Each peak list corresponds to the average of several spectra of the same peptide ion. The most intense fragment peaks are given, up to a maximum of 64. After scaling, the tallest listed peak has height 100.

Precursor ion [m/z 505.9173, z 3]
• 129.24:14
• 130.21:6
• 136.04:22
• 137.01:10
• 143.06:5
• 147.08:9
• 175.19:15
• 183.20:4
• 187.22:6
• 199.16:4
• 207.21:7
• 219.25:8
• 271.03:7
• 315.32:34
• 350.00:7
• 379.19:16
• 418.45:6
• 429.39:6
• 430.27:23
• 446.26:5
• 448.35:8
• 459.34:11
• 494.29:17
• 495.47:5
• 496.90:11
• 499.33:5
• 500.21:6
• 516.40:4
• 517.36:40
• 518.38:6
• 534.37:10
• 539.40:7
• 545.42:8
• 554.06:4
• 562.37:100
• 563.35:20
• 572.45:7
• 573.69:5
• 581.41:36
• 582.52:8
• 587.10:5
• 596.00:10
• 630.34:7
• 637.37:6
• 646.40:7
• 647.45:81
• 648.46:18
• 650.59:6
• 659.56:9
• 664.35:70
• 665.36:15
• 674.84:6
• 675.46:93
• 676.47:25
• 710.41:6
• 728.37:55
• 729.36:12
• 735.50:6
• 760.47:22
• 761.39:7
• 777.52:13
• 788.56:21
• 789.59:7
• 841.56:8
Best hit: RFGSNIIFSN(deam)GM(ox)R
Estimated confidence: confident
Chemical formula: C65H102N20O20S
Theoretical neutral mass: 1514.7300 Da
Share of listed intensity explained: 47%
Bonds covered: 8 of 12
Annotation: 175.19 y1 +R, 379.19 y3 +GM(ox), 494.29 y4 +N(deam), 581.41 y5 +S, 728.37 y6 +F, 841.56 y7 +I, 448.35 b4, 562.37 b5 +N, 675.46 b6 +I, 788.56 b7 +I, 710.41 y6-18, 430.27 b4-18, 545.42 b5-17, 459.34 b8-18^2+, 129.24 a1, 534.37 a5, 495.47 y4 13C, 582.52 y5 13C, 676.47 b6 13C, 729.36 y6 13C, 789.59 b7 13C

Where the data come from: Organism of origin: Zea mays. Fragmentation method: HCD. MS2 resolution: low (0.5 m/z tolerance).